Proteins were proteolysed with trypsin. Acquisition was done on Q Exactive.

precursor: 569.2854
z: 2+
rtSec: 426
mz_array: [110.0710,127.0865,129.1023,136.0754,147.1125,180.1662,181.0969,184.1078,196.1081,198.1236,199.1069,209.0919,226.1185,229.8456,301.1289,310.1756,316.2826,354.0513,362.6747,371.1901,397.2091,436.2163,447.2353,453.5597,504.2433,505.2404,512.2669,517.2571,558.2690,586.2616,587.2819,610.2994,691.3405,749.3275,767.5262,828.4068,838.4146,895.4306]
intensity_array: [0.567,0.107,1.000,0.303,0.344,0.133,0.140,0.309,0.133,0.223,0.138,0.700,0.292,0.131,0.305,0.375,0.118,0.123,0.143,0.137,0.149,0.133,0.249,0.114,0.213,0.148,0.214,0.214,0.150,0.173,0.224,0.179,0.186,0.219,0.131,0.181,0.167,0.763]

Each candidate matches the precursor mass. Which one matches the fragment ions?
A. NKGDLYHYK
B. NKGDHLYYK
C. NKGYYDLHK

A

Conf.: very high, 99%
Assignments: 129.1023 -> y1-H2O, 895.4306 -> y7, 110.0710 -> imm(H), 310.1756 -> y2, 147.1125 -> y1, 301.1289 -> int(YH), 136.0754 -> imm(Y), 226.1185 -> b2-NH3, 447.2353 -> y3, 512.2669 -> y8²⁺, 691.3405 -> b6, 828.4068 -> b7, 610.2994 -> y4, 838.4146 -> y6